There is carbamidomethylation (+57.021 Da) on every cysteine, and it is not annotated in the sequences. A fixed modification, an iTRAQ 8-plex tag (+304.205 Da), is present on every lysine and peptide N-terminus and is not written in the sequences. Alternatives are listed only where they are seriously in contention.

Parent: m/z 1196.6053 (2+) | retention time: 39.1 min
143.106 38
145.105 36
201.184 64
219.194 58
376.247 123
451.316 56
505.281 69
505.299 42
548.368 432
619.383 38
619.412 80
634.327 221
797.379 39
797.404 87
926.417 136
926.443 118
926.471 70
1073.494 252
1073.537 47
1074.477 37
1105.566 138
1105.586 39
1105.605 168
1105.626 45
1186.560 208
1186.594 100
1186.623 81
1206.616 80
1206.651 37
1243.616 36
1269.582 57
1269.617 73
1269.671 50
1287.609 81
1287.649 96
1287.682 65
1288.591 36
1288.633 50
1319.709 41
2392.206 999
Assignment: AEEYEFLTPMEEAPK
Certainty: 0.99
Next best: none
Modifications: only the fixed ones; Calculated monoisotopic mass: 2391.2129 Da; Error: -7.1 ppm; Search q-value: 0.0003; Source protein: Rho GDP-dissociation inhibitor 1 (ARHGDIA, A0ABI7YR66); Protein positions: 209-223; Protein's organism: Felis catus; Neutral mass: 2391.196 Da; Order not shown by the fragments: P9-E12
Identified fragments: 451.316 y1; 548.368 y2; 619.412 y3; 1105.586 y7; 1206.651 y8; 1319.709 y9; 376.247 b1; 505.299 b2; 634.327 b3; 797.404 b4; 926.443 b5; 1073.494 b6; 1186.594 b7; 1287.649 b8; 1269.617 b8-H2O; 2392.206 precursor

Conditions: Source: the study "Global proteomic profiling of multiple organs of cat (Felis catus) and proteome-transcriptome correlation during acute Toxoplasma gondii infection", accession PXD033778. The sample derives from Felis catus. Experimental condition: time: 7 days post-infection. Digestion: trypsin. Data were collected on TripleTOF 5600.